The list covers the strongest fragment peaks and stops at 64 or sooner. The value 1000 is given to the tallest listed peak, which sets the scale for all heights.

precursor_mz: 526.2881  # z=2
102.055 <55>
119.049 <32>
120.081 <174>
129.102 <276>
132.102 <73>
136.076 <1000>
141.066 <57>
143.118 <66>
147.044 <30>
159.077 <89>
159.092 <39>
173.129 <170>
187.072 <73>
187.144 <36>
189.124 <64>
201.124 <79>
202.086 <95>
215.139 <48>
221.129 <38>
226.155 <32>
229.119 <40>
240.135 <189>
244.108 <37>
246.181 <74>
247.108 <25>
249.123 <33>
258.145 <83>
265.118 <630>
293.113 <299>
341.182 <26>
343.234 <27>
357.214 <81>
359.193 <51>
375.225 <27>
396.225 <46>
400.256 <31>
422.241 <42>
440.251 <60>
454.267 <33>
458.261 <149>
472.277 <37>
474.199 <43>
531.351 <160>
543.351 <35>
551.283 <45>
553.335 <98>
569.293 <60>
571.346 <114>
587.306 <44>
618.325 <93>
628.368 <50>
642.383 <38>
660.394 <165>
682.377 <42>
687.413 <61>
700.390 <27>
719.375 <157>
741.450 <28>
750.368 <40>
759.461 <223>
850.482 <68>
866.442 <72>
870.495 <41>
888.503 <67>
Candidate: YEVEKTLGI
Chance of being right: 98%
Precursor mass error: +1.8 ppm; Explained intensity: 60%; Bond coverage: 7 of 8; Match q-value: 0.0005; From protein: DNA-directed RNA polymerase III subunit RPC1 (POLR3A, O14802); Organism: Homo sapiens; Precursor neutral mass: 1050.562 Da; Residues whose order the peaks leave open: K5-T6
Assignments: 102.06 -> imm. E, 132.10 -> y1+, 136.08 -> imm. Y, 187.14 -> int TL-CO, 189.12 -> y2+, 201.12 -> int EV-CO, 215.14 -> int TL, 229.12 -> int EV, 240.14 -> int EK-H2O, 258.15 -> int EK, 265.12 -> a2+, 293.11 -> b2+, 341.18 -> int EKT-H2O, 343.23 -> int KTL, 357.21 -> int VEK, 359.19 -> int EKT, 400.26 -> int KTLG, 458.26 -> int VEKT, 472.28 -> int EKTL, 531.35 -> y5+, 642.38 -> y6-H2O+, 660.39 -> y6+, 741.45 -> y7-H2O+, 750.37 -> b6+, 759.46 -> y7+, 870.50 -> y8-H2O+, 888.50 -> y8+
Probably mixed in: GEFTGWEKV (2+, m/z 526.76): 187.07 -> b2+, 246.18 -> y2+, 375.23 -> y3+, 618.33 -> y5+, 719.38 -> y6+, 866.44 -> y7+

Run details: The material is from Homo sapiens. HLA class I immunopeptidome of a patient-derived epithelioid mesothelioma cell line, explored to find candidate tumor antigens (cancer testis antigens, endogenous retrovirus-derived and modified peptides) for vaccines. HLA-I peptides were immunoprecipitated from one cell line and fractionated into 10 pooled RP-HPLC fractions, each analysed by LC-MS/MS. The samples were not digested with a protease. Acquisition instrument: Orbitrap Fusion.